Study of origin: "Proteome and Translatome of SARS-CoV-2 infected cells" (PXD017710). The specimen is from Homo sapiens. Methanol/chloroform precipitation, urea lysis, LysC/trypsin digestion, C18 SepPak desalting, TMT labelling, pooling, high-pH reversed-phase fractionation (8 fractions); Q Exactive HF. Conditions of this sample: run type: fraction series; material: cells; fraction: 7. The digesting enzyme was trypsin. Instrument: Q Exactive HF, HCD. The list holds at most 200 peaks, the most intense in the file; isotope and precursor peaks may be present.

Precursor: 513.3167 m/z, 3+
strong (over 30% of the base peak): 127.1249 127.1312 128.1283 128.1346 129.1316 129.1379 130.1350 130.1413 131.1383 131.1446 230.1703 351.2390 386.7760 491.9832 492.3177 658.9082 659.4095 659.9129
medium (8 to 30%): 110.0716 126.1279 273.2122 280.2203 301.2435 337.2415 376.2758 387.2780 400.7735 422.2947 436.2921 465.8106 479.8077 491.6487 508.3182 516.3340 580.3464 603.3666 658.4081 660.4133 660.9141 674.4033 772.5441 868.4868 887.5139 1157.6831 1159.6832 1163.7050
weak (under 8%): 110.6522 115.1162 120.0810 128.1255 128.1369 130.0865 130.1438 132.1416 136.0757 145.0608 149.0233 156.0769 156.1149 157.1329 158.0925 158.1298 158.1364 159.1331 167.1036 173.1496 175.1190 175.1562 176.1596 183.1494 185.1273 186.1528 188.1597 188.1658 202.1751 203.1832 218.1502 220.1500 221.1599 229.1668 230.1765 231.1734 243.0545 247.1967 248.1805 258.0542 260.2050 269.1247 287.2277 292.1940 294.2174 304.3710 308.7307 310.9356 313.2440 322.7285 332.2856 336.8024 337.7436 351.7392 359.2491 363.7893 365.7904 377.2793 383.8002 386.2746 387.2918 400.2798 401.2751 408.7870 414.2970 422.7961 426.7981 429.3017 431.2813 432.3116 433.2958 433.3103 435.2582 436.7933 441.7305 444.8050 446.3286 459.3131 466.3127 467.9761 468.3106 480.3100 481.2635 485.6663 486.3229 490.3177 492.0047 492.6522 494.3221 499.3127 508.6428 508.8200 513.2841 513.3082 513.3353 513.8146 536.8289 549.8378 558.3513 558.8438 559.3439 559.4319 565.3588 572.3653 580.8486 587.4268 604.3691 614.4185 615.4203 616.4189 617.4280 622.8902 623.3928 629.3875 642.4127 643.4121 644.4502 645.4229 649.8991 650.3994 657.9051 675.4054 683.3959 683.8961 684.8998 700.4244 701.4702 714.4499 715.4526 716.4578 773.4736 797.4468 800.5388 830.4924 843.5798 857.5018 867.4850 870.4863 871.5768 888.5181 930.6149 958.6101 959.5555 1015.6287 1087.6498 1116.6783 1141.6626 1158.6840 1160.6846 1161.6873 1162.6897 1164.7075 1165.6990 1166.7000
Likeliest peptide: (tmt)-K(tmt)GGVASGM(ox)K(tmt)
Certainty: confident
Other possibilities: n/a
Modified residues: a TMT 6/10/11-plex tag on the N-terminus, a TMT 6/10/11-plex tag on K1, oxidation on M8 and a TMT 6/10/11-plex tag on K9; Molecular formula: C58[13C]12H123N14[15N]3O18S; Precursor mass error: +1.1 ppm; Cleavages seen: 8 of 8; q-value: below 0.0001; Neutral mass: 1536.928 Da; Residues the ladder does not order: none
Peak assignments: 376.28 -> y1; 587.43 -> b1; 294.22 -> b1^2; 644.45 -> b2; 322.73 -> b2^2; 701.47 -> b3; 351.24 -> b3^2; 800.54 -> b4; 400.77 -> b4^2; 871.58 -> b5; 436.29 -> b5^2; 958.61 -> b6; 479.81 -> b6^2; 1015.63 -> b7; 508.32 -> b7^2; 359.25 -> y1-NH3; 459.31 -> y2-CH4SO; 516.33 -> y3-CH4SO; 603.37 -> y4-CH4SO; 674.40 -> y5-CH4SO; 773.47 -> y6-CH4SO; 830.49 -> y7-CH4SO; 887.51 -> y8-CH4SO; 499.31 -> b7-H2O^2; 559.43 -> a1; 772.54 -> a4; 843.58 -> a5; 930.61 -> a6; 491.98 -> p-CH4SO^3; 230.17 -> cleaved tag; 126.13 -> tag reporter; 127.12 -> tag reporter; 127.13 -> tag reporter; 128.13 -> tag reporter; 128.13 -> tag reporter; 128.13 -> tag reporter; 128.14 -> tag reporter; 129.13 -> tag reporter; 129.14 -> tag reporter; 130.14 -> tag reporter; 130.14 -> tag reporter; 130.14 -> tag reporter; 131.14 -> tag reporter; 131.14 -> tag reporter; 132.14 -> tag reporter isotope; 231.17 -> cleaved tag isotope; 351.74 -> b3^2 isotope; 377.28 -> y1 isotope; 401.28 -> b4^2 isotope; 436.79 -> b5^2 isotope; 480.31 -> b6^2 isotope; 492.32 -> p-CH4SO^3 isotope; 492.65 -> p-CH4SO^3 2nd isotope; 508.82 -> b7^2 isotope; 604.37 -> y4-CH4SO isotope; 675.41 -> y5-CH4SO isotope; 888.52 -> y8-CH4SO isotope